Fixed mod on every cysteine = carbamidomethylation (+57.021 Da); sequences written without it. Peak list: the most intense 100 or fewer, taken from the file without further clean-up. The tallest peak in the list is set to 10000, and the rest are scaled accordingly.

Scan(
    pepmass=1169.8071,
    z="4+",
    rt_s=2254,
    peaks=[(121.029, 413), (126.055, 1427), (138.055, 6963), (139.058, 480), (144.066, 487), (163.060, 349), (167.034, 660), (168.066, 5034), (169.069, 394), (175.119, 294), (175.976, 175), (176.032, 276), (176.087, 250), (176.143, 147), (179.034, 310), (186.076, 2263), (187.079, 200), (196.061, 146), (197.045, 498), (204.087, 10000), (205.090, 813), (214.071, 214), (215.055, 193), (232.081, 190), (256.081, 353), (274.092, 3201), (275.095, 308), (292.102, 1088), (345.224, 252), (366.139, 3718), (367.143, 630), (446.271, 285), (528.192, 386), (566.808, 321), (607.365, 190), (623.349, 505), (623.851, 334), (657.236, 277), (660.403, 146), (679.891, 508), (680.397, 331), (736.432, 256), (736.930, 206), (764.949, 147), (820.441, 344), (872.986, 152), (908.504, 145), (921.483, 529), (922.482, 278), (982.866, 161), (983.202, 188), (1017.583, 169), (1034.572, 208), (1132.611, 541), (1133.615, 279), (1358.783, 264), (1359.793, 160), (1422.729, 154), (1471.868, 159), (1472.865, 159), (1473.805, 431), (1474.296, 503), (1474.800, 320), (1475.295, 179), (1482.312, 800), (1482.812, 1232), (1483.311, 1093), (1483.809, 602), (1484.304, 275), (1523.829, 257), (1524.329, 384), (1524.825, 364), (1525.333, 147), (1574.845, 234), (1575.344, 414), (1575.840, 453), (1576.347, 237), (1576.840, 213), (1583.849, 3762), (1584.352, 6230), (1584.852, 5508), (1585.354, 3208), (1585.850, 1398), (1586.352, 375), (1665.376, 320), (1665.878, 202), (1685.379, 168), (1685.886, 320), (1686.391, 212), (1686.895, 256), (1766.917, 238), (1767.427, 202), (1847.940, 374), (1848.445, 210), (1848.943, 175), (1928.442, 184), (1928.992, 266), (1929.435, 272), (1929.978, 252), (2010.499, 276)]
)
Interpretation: LSLHRPALEDLLLGSEAN[Glycan:HexNAc3Hex5NeuAc1]LTCTLTGLR at M+2 [strong, 90%]
Modifications: an N-glycan of composition HexNAc3Hex5NeuAc1 on N18; Elemental formula: C193H325N41O89S; Theoretical neutral mass: 4673.1886 Da; Matched intensity: 82%; Bonds covered: 16 of 26; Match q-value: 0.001; Observed mass: 4675.199 Da (M+2 peak); Order not shown by the fragments: L1-R5, P6-E9, S15-E16, T22-L23, G25-L26
What each peak is: 138.055 HexNAc fragment; 139.058 HexNAc fragment isotope; 144.066 HexNAc fragment; 168.066 HexNAc-2H2O; 169.069 HexNAc-2H2O isotope; 175.119 y1; 186.076 HexNAc-H2O; 187.079 HexNAc-H2O isotope; 204.087 HexNAc; 205.090 HexNAc isotope; 274.092 NeuAc-H2O; 275.095 NeuAc-H2O isotope; 292.102 NeuAc; 345.224 y3; 366.139 HexHexNAc; 367.143 HexHexNAc isotope; 446.271 y4; 528.192 Hex2HexNAc; 566.808 b10^2; 607.365 b5; 623.349 b11^2; 623.851 b11^2 isotope; 657.236 HexHexNAcNeuAc; 660.403 y6; 679.891 b12^2; 680.397 b12^2 isotope; 736.432 b13^2; 736.930 b13^2 isotope; 764.949 b14^2; 820.441 y7; 872.986 b16^2; 908.504 b17^2; 921.483 y8; 922.482 y8 isotope; 1017.583 b9; 1034.572 y9; 1132.611 b10; 1133.615 b10 isotope; 1358.783 b12; 1359.793 b12 isotope; 1471.868 b13; 1472.865 b13 isotope; 1482.312 Y0^2; 1482.812 Y0^2 isotope; 1483.311 Y0^2 2nd isotope; 1483.809 Y0^2 3rd isotope; 1583.849 Y1^2; 1584.352 Y1^2 isotope; 1584.852 Y1^2 2nd isotope; 1585.354 Y1^2 3rd isotope; 1685.379 Y2^2; 1685.886 Y2^2 isotope; 1686.391 Y2^2 2nd isotope; 1686.895 Y2^2 3rd isotope; 1928.442 Y5^2; 1928.992 y18-18

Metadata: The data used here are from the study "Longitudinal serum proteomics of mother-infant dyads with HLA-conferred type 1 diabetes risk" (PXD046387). Source organism: Homo sapiens. Recorded for this sample: material: serum; clinical group: HLA-conferred type 1 diabetes risk; time: time of delivery. Enzyme: trypsin. MS instrument: Q Exactive HF | fragmentation: HCD.